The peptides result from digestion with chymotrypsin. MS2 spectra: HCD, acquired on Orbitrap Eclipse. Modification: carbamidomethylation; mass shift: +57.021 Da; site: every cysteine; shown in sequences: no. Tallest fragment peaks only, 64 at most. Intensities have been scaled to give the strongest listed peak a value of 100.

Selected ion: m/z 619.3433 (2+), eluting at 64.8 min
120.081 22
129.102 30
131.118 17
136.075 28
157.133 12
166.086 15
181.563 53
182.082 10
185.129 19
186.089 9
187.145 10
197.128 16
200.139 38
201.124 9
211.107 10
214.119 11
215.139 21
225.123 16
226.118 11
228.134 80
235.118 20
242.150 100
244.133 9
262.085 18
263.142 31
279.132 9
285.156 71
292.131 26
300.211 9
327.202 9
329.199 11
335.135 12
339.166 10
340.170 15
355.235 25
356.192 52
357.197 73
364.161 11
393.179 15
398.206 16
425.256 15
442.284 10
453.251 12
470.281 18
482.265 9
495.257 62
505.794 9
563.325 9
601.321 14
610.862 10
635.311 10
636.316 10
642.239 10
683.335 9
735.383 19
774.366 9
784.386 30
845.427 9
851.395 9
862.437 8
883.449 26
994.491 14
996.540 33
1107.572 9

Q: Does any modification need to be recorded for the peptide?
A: No modifications to list.

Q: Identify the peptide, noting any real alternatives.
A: IQLVTSTPHEL
How sure: 99%

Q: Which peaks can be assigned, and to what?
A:
b2 242.150
y4 495.257
y9 996.540
y7 784.386
y8 883.449
b3 355.235
b2-NH3 225.123
y3 398.206
int PHE 364.161
y10-NH3 1107.572
y6 683.335

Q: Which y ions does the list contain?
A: y3, y4, y6, y7, y8 and y9.